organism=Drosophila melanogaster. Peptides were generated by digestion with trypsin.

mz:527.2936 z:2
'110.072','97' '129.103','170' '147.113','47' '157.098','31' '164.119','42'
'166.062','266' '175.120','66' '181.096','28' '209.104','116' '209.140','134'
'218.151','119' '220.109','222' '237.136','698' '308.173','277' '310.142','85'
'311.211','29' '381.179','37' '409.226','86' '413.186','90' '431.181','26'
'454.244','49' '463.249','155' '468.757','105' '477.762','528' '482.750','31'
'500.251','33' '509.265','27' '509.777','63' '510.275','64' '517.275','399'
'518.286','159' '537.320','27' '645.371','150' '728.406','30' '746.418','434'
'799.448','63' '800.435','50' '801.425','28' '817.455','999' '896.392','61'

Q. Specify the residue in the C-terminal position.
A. Arginine, written R.

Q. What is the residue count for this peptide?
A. 10 residues long.

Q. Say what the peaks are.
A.
immonium H: 110.072
y1: 175.120
internal HA: 209.104
a2: 209.140
b2: 237.136
b3: 308.173
b4: 409.226
y9-H2O^2: 468.757
y9^2: 477.762
y5-NH3: 500.251
y5: 517.275
p-H2O^2: 518.286
b5: 537.320
y6: 645.371
y7-H2O: 728.406
y7: 746.418
y8-H2O: 799.448
y8-NH3: 800.435
y8: 817.455

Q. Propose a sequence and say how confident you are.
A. VHATKPSASR [0.99]

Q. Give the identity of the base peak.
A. The identity of the m/z 817.455 peak is y8: the last 8 residues (ATKPSASR), charge 1+.

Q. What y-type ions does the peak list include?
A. y1, y5, y6, y7, y8 and y9.

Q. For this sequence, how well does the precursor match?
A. Theoretical m/z 527.2936; mass error 0.0 ppm.

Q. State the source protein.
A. Putative rRNA methyltransferase (dSpb1, Q9VXK5), residues 178 to 187.